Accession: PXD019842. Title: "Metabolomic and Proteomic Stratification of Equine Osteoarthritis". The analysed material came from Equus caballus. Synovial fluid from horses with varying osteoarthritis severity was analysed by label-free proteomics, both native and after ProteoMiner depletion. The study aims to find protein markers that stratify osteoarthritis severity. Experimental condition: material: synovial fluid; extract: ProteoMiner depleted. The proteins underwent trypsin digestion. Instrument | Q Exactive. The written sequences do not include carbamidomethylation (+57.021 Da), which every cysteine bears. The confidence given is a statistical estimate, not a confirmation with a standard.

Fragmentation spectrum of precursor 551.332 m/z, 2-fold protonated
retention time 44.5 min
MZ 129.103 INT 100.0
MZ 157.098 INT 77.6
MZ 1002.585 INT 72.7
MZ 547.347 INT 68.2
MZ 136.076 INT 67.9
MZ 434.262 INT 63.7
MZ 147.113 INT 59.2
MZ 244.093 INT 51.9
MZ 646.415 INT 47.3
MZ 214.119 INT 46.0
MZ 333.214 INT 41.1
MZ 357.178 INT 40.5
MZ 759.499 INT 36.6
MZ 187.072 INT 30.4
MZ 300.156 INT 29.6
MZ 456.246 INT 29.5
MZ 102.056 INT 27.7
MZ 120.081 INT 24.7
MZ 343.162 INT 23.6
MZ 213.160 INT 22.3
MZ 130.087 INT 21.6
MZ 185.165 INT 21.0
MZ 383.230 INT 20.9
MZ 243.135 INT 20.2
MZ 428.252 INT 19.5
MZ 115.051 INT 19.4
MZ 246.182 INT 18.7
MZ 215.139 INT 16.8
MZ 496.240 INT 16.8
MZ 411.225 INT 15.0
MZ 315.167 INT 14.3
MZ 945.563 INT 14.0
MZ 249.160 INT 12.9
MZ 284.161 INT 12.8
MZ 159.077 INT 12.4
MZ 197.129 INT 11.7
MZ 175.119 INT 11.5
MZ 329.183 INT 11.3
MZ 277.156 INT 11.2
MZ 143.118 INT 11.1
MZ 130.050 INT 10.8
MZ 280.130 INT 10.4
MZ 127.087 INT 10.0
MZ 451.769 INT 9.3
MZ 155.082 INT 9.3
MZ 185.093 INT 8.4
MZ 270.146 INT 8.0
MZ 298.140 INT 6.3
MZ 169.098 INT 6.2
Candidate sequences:
1. VGGELVITSVK: very high, 99%
Mods: none
Formula: C49H88N12O16
Monoisotopic mass: 1100.6441 Da
Bond coverage: 10 of 10
Labelled peaks:
MZ 129.103 INT 100.0 <a2>
MZ 157.098 INT 77.6 <b2>
MZ 1002.585 INT 72.7 <y10>
MZ 547.347 INT 68.2 <y5>
MZ 136.076 INT 67.9 <n/a>
MZ 434.262 INT 63.7 <y4>
MZ 147.113 INT 59.2 <y1>
MZ 244.093 INT 51.9 <internal GGE>
MZ 646.415 INT 47.3 <y6>
MZ 214.119 INT 46.0 <b3>
MZ 333.214 INT 41.1 <y3>
MZ 357.178 INT 40.5 <internal GGEL>
MZ 759.499 INT 36.6 <y7>
MZ 187.072 INT 30.4 <internal GE>
MZ 300.156 INT 29.6 <internal GEL>
MZ 456.246 INT 29.5 <b5>
MZ 102.056 INT 27.7 <imm(E)>
MZ 120.081 INT 24.7 <n/a>
MZ 343.162 INT 23.6 <b4>
MZ 213.160 INT 22.3 <internal LV>
MZ 130.087 INT 21.6 <y1-NH3>
MZ 185.165 INT 21.0 <internal LV-CO>
MZ 383.230 INT 20.9 <n/a>
MZ 243.135 INT 20.2 <internal EL>
MZ 428.252 INT 19.5 <a5>
MZ 115.051 INT 19.4 <internal GG>
MZ 246.182 INT 18.7 <y2>
MZ 215.139 INT 16.8 <internal IT>
MZ 496.240 INT 16.8 <n/a>
MZ 411.225 INT 15.0 <n/a>
MZ 315.167 INT 14.3 <a4>
MZ 945.563 INT 14.0 <y9>
MZ 249.160 INT 12.9 <n/a>
MZ 284.161 INT 12.8 <n/a>
MZ 159.077 INT 12.4 <internal GE-CO>
MZ 197.129 INT 11.7 <internal IT-H2O>
MZ 175.119 INT 11.5 <n/a>
MZ 329.183 INT 11.3 <n/a>
MZ 277.156 INT 11.2 <n/a>
MZ 143.118 INT 11.1 <n/a>
MZ 130.050 INT 10.8 <n/a>
MZ 280.130 INT 10.4 <n/a>
MZ 127.087 INT 10.0 <n/a>
MZ 451.769 INT 9.3 <n/a>
MZ 155.082 INT 9.3 <n/a>
MZ 185.093 INT 8.4 <n/a>
MZ 270.146 INT 8.0 <n/a>
MZ 298.140 INT 6.3 <n/a>
MZ 169.098 INT 6.2 <n/a>